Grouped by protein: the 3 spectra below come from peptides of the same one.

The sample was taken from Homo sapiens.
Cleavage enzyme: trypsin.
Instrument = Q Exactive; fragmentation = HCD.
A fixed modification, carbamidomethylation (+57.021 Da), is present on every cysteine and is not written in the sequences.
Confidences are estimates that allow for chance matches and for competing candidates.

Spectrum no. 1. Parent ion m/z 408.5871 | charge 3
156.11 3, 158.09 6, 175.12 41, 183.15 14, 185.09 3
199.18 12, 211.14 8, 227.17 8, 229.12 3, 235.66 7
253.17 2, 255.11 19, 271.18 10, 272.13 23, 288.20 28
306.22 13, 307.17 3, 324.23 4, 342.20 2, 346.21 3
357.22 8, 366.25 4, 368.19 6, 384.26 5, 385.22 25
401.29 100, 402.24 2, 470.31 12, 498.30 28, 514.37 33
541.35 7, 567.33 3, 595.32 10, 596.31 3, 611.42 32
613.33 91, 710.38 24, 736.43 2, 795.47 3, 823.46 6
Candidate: DRLIDPLLLR
Probability correct: 0.99
Assignments: y1-NH3 158.09 | y1 175.12 | internal PL-CO 183.15 | internal LI-CO 199.18 | internal PL 211.14 | internal LI 227.17 | internal ID 229.12 | b2-NH3 255.11 | y2-NH3 271.18 | b2 272.13 | y2 288.20 | y5++ 306.22 | b5++ 307.17 | internal PLL 324.23 | internal LID 342.20 | a3 357.22 | b3-NH3 368.19 | y3-NH3 384.26 | b3 385.22 | y3 401.29 | a4 470.31 | b4 498.30 | y4 514.37 | b5-H2O 595.32 | y5 611.42 | b5 613.33 | b6 710.38 | a7 795.47 | b7 823.46

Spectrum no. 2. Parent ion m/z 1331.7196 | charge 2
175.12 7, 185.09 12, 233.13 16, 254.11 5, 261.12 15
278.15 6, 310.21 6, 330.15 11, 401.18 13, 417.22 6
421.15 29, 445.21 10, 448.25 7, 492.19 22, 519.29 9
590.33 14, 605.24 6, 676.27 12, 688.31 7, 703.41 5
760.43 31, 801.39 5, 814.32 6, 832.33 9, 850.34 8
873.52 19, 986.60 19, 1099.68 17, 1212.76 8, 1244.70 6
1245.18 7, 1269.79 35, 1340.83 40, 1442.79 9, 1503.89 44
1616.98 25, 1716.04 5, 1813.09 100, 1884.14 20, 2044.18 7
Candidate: SSPSPYCAPVLYAGLLLLGLAASSVR
Probability correct: 0.99
Assignments: y1 175.12 | internal SP 185.09 | internal PY-CO 233.13 | b3-H2O 254.11 | internal PY 261.12 | internal PVL 310.21 | internal PYC 421.15 | internal PSPY 445.21 | y4 448.25 | internal PYCA 492.19 | y5 519.29 | y6 590.33 | internal PSPYC 605.24 | internal PSPYCA 676.27 | internal PYCAPV 688.31 | y7 703.41 | y8 760.43 | b8-H2O 832.33 | b8 850.34 | y9 873.52 | y10 986.60 | y11 1099.68 | y12 1212.76 | y13 1269.79 | y14 1340.83 | y15 1503.89 | y16 1616.98 | y17 1716.04 | y18 1813.09 | y19 1884.14 | y20 2044.18

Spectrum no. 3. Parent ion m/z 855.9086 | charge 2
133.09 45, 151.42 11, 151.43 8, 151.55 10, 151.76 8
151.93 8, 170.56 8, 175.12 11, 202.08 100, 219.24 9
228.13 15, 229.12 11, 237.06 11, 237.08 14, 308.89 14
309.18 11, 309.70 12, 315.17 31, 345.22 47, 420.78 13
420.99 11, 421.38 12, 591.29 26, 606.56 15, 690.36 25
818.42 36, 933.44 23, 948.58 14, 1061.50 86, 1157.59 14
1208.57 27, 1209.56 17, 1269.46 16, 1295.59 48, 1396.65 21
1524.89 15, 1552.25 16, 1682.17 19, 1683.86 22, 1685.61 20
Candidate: SNLTSFGADQVMDLGR
Probability correct: 0.99
Assignments: y1 175.12 | b2 202.08 | internal NL 228.13 | internal DL 229.12 | b3 315.17 | y3 345.22 | y5 591.29 | y6 690.36 | y7 818.42 | y8 933.44 | y10 1061.50 | y11 1208.57 | y12 1295.59 | y13 1396.65

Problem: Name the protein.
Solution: Solute carrier family 15 member 3 (SLC15A3, Q8IY34).

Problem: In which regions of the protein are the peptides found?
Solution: SSPSPYCAPVLYAGLLLLGLAASSVR (151-176), SNLTSFGADQVMDLGR (177-192), DRLIDPLLLR (391-400).

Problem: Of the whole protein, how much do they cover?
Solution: 52 of 581 residues; coverage 9%.